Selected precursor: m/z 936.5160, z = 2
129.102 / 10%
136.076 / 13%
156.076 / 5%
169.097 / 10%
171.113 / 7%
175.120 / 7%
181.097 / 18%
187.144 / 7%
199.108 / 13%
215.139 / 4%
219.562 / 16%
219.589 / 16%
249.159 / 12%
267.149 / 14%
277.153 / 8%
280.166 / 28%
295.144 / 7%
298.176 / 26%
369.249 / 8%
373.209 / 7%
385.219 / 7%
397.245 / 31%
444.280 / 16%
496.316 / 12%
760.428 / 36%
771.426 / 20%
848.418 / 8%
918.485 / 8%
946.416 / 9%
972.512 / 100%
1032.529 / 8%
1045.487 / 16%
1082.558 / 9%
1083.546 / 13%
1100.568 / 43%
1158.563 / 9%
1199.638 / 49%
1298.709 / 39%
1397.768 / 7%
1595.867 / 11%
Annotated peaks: 136.076 (immonium Y); 171.113 (int PT-28); 175.120 (y1); 181.097 (int PT-18); 187.144 (int TI-28); 199.108 (int PT); 215.139 (int TI); 249.159 (a2); 277.153 (b2); 280.166 (int PTV-18); 298.176 (int PTV); 385.219 (y3-17); 397.245 (int PTVV); 496.316 (int PTVVV); 760.428 (y7); 972.512 (y9); 1082.558 (y10-18); 1083.546 (y10-17); 1100.568 (y10); 1199.638 (y11); 1298.709 (y12); 1397.768 (y13); 1595.867 (y15)
Assignment: LYPTVVVQPDGSTINIR
Estimated confidence: near certain, 99%
Modifications: none
Calculated mass: 1871.0153 Da
Precursor mass error: +1.2 ppm
Explained intensity: 73%
Bonds covered: 8 of 16
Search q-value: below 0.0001
Stretches of unproven order: L1-Y2, P3-T4, P9-D10, G11-I16

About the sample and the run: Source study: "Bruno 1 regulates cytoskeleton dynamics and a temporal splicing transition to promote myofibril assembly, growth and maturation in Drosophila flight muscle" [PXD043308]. Derived from Drosophila melanogaster. Sample conditions: material: flight muscle. Proteolysis: trypsin. MS2 spectra: HCD, acquired on Q Exactive HF.